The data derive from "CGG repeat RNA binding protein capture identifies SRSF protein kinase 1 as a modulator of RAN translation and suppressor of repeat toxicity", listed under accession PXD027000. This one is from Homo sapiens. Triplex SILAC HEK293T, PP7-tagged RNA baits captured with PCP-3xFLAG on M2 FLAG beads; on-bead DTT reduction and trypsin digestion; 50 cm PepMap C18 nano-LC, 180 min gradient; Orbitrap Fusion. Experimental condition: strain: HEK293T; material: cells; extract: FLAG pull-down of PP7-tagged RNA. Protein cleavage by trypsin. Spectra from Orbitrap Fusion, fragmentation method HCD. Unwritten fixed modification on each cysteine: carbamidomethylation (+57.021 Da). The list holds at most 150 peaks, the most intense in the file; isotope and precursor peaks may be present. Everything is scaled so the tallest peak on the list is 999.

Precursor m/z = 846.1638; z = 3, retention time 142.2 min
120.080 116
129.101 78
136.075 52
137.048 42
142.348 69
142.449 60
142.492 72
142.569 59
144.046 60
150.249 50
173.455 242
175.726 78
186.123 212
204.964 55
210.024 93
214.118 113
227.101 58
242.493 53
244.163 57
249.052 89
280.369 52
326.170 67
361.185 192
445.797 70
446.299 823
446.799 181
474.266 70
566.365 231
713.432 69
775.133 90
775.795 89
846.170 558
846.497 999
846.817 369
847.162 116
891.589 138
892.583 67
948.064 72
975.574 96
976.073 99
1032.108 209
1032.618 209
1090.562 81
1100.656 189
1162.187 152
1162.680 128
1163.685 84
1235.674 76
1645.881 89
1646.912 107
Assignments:
- y8, 891.589
- y8++, 446.299
- y18++, 975.574
- y19++, 1032.108
- y21++, 1162.187
- b2, 214.118
- b3, 361.185
- b4, 474.266
- b15, 1645.881
- a2, 186.123
- int PDI, 326.170
- immonium F, 120.080
- y8++ iso1, 446.799
- y18++ iso1, 976.073
- y19++ iso1, 1032.618
- y21++ iso1, 1162.680
Match: NVFIIGATNR[Label:13C(6)]PDIIDPAILR[Label:13C(6)]PGR[Label:13C(6)] (60%)